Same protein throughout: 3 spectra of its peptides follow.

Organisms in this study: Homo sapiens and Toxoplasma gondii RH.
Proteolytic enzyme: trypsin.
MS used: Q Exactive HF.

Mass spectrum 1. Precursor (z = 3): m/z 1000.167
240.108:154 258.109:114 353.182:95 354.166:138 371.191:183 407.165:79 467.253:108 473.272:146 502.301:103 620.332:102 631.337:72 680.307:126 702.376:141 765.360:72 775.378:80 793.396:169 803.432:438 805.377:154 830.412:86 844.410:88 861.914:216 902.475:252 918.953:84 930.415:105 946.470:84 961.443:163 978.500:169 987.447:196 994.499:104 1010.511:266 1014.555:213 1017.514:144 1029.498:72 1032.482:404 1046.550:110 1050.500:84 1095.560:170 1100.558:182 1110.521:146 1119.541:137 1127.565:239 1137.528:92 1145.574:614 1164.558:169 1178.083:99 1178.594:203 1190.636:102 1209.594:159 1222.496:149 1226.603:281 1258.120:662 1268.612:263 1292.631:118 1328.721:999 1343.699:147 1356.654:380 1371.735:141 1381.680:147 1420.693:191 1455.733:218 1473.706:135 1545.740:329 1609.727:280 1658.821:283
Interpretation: QELLC(+57.02)TYAALILSDDKM(+15.99)DVTAENIQK
Assignment confidence: confident
Matched peaks: 1258.12 [y22++], 1145.57 [b10-H2O], 803.43 [y7], 1032.48 [b9-H2O], 1545.74 [y14-CH4SO], 1658.82 [y15-CH4SO], 1609.73 [y14], 1010.51 [y18++], 1127.57 [y20++], 861.91 [y15++], 1178.59 [y21++ isotope], 371.19 [b3], 1100.56 [y10-CH4SO], 1095.56 [y20-CH4SO++], 1164.56 [y10], 961.44 [b8-H2O], 805.38 [y14++], 1017.51 [y9], 1371.74 [b12-H2O], 702.38 [y6], 354.17 [b3-NH3], 1292.63 [y11], 258.11 [b2], 467.25 [b4-NH3], 994.50 [parent-NH3+++], 502.30 [y4], 1178.08 [y21++], 353.18 [b3-H2O], 1050.50 [b9], 631.34 [y5]

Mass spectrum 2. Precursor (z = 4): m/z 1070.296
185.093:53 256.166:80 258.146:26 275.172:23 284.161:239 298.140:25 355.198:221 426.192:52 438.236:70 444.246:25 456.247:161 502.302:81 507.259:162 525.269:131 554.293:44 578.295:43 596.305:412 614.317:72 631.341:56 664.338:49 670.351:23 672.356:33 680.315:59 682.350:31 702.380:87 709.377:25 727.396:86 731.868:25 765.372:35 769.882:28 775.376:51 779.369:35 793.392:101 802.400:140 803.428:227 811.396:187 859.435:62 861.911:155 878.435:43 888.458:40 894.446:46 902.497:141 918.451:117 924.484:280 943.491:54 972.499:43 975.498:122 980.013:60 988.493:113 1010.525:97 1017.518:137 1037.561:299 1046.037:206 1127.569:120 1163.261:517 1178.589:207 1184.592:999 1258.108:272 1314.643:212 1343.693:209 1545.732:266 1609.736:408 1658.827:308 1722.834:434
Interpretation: (+42.01)-AAVATSALPEAQKQELLC(+57.02)TYAALILSDDKM(+15.99)DVTAENIQK
Assignment confidence: confident
Matched peaks: 1184.59 [y31+++], 1722.83 [y15], 596.31 [b7-H2O], 1609.74 [y14], 1658.83 [y15-CH4SO], 1258.11 [y22++], 284.16 [b3], 803.43 [y7], 355.20 [b4], 1314.64 [y23++], 1046.04 [y19++], 456.25 [b5], 861.91 [y15++], 902.50 [y8], 1017.52 [y9], 525.27 [b6-H2O], 1127.57 [y20++], 918.45 [y16++], 1010.53 [y18++], 702.38 [y6], 727.40 [b8], 502.30 [y4], 256.17 [a3], 614.32 [b7], 438.24 [b5-H2O], 631.34 [y5], 185.09 [b2], 554.29 [internal PEAQK], 682.35 [internal PEAQKQ], 258.15 [y2-NH3], 298.14 [internal PEA], 275.17 [y2]

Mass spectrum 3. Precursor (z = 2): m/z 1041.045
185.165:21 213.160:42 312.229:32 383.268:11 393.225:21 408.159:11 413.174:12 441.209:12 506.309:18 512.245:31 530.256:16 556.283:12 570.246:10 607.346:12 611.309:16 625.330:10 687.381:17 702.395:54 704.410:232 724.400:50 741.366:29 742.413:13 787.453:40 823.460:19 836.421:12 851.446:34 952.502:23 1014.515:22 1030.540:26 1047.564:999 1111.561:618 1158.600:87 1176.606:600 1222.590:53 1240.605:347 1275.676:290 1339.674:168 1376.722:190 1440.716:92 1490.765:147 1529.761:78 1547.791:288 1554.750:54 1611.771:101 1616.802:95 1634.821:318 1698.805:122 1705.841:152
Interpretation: LVVASGNTVEPYM(+15.99)PTLFAR
Assignment confidence: confident
Matched peaks: 1047.56 [y9-CH4SO], 1111.56 [y9], 1176.61 [y10-CH4SO], 1240.61 [y10], 1634.82 [y15-CH4SO], 1275.68 [y11-CH4SO], 1547.79 [y14-CH4SO], 704.41 [y6], 1376.72 [y12-CH4SO], 1339.67 [y11], 1490.77 [y13-CH4SO], 1698.81 [y15], 1611.77 [y14], 1440.72 [y12], 1554.75 [y13], 1222.59 [y10-H2O], 724.40 [b8-H2O], 213.16 [b2], 787.45 [y7-CH4SO], 851.45 [y7], 312.23 [b3], 952.50 [b10-H2O], 1014.52 [y8], 185.17 [a2], 393.23 [y3], 823.46 [b9-H2O], 506.31 [y4], 687.38 [y6-NH3], 742.41 [b8], 556.28 [y9++], 383.27 [b4], 408.16 [internal PYM(+15.99)]

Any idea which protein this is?
60S ribosomal protein P1 (A0A0F6VX85, Toxoplasma gondii).

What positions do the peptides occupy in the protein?
AAVATSALPEAQKQELLCTYAALILSDDKMDVTAENIQK (2-40), QELLCTYAALILSDDKMDVTAENIQK (15-40), LVVASGNTVEPYMPTLFAR (41-59).

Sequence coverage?
58 of 118 residues covered (49%).